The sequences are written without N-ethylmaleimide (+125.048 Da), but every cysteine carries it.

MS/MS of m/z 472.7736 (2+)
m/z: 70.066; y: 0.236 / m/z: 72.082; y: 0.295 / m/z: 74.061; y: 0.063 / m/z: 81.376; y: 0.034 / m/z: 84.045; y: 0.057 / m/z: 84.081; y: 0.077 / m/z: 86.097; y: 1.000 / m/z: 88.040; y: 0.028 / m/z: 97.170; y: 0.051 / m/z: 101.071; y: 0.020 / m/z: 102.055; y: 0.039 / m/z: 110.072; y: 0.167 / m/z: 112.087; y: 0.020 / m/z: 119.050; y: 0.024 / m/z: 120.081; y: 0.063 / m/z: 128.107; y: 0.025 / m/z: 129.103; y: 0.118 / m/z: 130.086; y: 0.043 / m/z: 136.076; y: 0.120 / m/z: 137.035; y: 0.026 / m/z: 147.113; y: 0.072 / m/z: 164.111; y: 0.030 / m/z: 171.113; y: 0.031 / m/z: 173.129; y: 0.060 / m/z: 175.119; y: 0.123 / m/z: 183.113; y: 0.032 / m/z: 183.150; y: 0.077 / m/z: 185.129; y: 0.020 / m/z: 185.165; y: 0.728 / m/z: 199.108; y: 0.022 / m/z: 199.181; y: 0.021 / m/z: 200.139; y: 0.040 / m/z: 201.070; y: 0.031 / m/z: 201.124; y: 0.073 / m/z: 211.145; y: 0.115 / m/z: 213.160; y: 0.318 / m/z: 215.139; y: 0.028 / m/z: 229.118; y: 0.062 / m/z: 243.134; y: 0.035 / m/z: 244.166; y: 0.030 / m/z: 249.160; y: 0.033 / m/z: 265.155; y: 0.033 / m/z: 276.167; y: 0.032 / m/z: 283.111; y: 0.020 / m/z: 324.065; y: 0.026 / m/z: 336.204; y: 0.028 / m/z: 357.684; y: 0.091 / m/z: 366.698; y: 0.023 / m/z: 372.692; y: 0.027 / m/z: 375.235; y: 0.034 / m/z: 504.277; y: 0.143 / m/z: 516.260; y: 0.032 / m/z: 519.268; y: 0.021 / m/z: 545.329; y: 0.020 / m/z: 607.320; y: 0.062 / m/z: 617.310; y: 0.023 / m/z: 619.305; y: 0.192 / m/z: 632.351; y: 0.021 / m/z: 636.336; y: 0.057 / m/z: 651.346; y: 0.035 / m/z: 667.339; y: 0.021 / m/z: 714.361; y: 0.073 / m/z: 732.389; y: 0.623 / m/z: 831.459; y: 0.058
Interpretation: LVLDEVTR
How sure: near certain
Modified residues: none
Monoisotopic mass: 943.5338 Da
Precursor mass error: -1.3 ppm
Cleavages seen: 7 of 7
Protein: Transcription initiation factor TFIID subunit 2 (Taf2, Q24325)
Precursor neutral mass: 943.533 Da
Fragment ions:
m/z: 70.066; y: 0.236; ann: none / m/z: 72.082; y: 0.295; ann: Imm-V / m/z: 74.061; y: 0.063; ann: Imm-T / m/z: 81.376; y: 0.034; ann: none / m/z: 84.045; y: 0.057; ann: Imm-E-18 / m/z: 84.081; y: 0.077; ann: none / m/z: 86.097; y: 1.000; ann: Imm-L/I / m/z: 88.040; y: 0.028; ann: Imm-D / m/z: 97.170; y: 0.051; ann: none / m/z: 101.071; y: 0.020; ann: none / m/z: 102.055; y: 0.039; ann: Imm-E / m/z: 110.072; y: 0.167; ann: none / m/z: 112.087; y: 0.020; ann: Imm-R-17 / m/z: 119.050; y: 0.024; ann: none / m/z: 120.081; y: 0.063; ann: none / m/z: 128.107; y: 0.025; ann: none / m/z: 129.103; y: 0.118; ann: none / m/z: 130.086; y: 0.043; ann: none / m/z: 136.076; y: 0.120; ann: none / m/z: 137.035; y: 0.026; ann: none / m/z: 147.113; y: 0.072; ann: none / m/z: 164.111; y: 0.030; ann: none / m/z: 171.113; y: 0.031; ann: none / m/z: 173.129; y: 0.060; ann: internal VT-28 / m/z: 175.119; y: 0.123; ann: y1 / m/z: 183.113; y: 0.032; ann: internal VT-18 / m/z: 183.150; y: 0.077; ann: none / m/z: 185.129; y: 0.020; ann: none / m/z: 185.165; y: 0.728; ann: a2 / m/z: 199.108; y: 0.022; ann: none / m/z: 199.181; y: 0.021; ann: none / m/z: 200.139; y: 0.040; ann: none / m/z: 201.070; y: 0.031; ann: none / m/z: 201.124; y: 0.073; ann: internal VT / m/z: 211.145; y: 0.115; ann: none / m/z: 213.160; y: 0.318; ann: b2 / m/z: 215.139; y: 0.028; ann: none / m/z: 229.118; y: 0.062; ann: internal LD / m/z: 243.134; y: 0.035; ann: none / m/z: 244.166; y: 0.030; ann: none / m/z: 249.160; y: 0.033; ann: none / m/z: 265.155; y: 0.033; ann: none / m/z: 276.167; y: 0.032; ann: y2 / m/z: 283.111; y: 0.020; ann: none / m/z: 324.065; y: 0.026; ann: none / m/z: 336.204; y: 0.028; ann: none / m/z: 357.684; y: 0.091; ann: none / m/z: 366.698; y: 0.023; ann: y6^2 / m/z: 372.692; y: 0.027; ann: none / m/z: 375.235; y: 0.034; ann: y3 / m/z: 504.277; y: 0.143; ann: y4 / m/z: 516.260; y: 0.032; ann: none / m/z: 519.268; y: 0.021; ann: none / m/z: 545.329; y: 0.020; ann: none / m/z: 607.320; y: 0.062; ann: none / m/z: 617.310; y: 0.023; ann: none / m/z: 619.305; y: 0.192; ann: y5 / m/z: 632.351; y: 0.021; ann: none / m/z: 636.336; y: 0.057; ann: none / m/z: 651.346; y: 0.035; ann: none / m/z: 667.339; y: 0.021; ann: none / m/z: 714.361; y: 0.073; ann: none / m/z: 732.389; y: 0.623; ann: y6 / m/z: 831.459; y: 0.058; ann: y7

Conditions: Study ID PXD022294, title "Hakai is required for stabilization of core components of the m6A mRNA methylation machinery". The sample was obtained from Drosophila melanogaster. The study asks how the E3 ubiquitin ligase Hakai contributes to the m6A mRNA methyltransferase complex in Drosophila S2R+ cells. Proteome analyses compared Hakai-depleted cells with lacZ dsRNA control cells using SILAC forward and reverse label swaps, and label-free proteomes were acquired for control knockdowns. Sample details: strain: S2R+; material: cells; genotype: control knockdown (lacZ dsRNA). Digestion of the proteins employed trypsin. Instrument and fragmentation method: Q Exactive Plus, HCD.